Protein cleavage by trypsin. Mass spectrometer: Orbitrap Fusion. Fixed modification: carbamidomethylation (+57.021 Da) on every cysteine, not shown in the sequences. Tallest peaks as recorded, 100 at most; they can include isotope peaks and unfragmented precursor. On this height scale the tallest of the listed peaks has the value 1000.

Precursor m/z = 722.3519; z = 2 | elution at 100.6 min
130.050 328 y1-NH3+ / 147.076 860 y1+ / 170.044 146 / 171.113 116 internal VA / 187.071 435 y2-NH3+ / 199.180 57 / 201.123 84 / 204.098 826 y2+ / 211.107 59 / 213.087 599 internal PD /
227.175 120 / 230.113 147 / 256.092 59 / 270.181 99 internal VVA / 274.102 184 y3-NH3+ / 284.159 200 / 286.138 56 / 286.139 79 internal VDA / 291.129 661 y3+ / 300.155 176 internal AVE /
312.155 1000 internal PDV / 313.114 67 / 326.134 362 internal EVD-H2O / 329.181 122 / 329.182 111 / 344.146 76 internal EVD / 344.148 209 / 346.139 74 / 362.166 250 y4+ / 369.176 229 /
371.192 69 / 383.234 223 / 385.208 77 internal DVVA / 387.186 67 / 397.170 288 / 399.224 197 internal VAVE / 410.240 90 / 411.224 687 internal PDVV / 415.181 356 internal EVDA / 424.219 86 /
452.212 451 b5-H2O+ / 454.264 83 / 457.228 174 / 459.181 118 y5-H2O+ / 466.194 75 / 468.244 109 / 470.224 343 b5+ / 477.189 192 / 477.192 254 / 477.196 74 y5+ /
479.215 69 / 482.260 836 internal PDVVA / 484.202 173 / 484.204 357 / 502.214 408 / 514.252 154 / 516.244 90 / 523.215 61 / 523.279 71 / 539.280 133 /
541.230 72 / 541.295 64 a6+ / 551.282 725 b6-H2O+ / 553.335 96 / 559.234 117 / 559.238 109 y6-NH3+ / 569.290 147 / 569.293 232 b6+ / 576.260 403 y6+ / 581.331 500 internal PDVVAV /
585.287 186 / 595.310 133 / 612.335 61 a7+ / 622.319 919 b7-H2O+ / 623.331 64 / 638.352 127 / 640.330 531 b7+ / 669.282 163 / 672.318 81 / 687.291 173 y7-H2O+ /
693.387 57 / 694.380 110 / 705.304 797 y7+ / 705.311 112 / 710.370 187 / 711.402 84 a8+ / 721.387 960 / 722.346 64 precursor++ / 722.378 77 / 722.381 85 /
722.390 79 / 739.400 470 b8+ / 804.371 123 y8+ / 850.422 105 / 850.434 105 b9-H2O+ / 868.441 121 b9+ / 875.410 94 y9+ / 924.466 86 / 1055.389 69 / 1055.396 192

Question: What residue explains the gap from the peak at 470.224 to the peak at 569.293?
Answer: Observed difference: 99.069. Matching residue: valine (V). Residue mass: 99.068.

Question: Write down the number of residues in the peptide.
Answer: 15 residues in total.

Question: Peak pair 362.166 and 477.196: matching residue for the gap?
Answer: Observed 115.030, residue mass 115.027, matched to aspartate (D).

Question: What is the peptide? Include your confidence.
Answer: GTPDVVAVEVDASGQ (99%)

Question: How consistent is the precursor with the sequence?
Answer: Using the theoretical m/z of 722.3517, one obtains an error of +0.2 ppm.

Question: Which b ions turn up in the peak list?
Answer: b5, b6, b7, b8 and b9.